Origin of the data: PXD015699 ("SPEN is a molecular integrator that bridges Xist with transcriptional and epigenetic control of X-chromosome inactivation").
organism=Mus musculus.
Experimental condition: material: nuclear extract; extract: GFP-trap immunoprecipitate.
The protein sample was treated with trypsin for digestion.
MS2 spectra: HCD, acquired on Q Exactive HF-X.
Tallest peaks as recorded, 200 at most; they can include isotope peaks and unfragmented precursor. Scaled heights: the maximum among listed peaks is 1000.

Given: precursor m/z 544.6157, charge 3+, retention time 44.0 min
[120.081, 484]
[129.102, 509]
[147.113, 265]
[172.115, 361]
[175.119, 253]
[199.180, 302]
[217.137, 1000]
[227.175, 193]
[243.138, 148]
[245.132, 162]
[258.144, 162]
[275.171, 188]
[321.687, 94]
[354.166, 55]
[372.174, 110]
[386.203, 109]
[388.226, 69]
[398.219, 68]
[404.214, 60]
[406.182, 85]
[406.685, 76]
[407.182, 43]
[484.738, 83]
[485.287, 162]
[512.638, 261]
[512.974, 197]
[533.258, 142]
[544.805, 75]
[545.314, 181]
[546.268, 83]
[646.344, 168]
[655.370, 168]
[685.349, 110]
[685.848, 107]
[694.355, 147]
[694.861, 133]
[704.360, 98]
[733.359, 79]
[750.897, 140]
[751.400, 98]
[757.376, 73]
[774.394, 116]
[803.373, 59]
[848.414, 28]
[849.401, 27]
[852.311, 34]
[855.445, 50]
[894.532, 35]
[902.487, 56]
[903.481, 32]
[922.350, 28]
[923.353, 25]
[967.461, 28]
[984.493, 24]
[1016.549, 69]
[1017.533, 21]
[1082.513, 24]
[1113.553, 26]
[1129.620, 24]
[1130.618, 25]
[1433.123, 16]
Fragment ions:
147.113,y1 +K
275.171,y2 +Q
404.214,y3 +E
533.258,y4 +E
646.344,y5 +I
774.394,y6 +Q
902.487,y7 +K
1016.549,y8 +N
1129.620,y9 +L
694.355,y11^2 +EE
750.897,y12^2 +L
245.132,b2 +ML
129.102,y1-H2O
258.144,y2-NH3
386.203,y3-H2O
757.376,y6-NH3
685.349,y11-H2O^2
217.137,a2
354.166,internal LEE-H2O
372.174,internal LEE
685.848,y11-H2O^2 M+1
694.861,y11^2 M+1
751.400,y12^2 M+1
1130.618,y9 M+1
Peptide: MLEELNKQIEEQK, 99%
Mods: none; Precursor mass error: +1.0 ppm; Share of listed intensity explained: 50%; Bonds covered: 11 of 12; From protein: Death-inducer obliterator 1 (Dido1, Q8C9B9); Species: Mus musculus; Measured neutral mass: 1630.825 Da; Residues the ladder does not order: none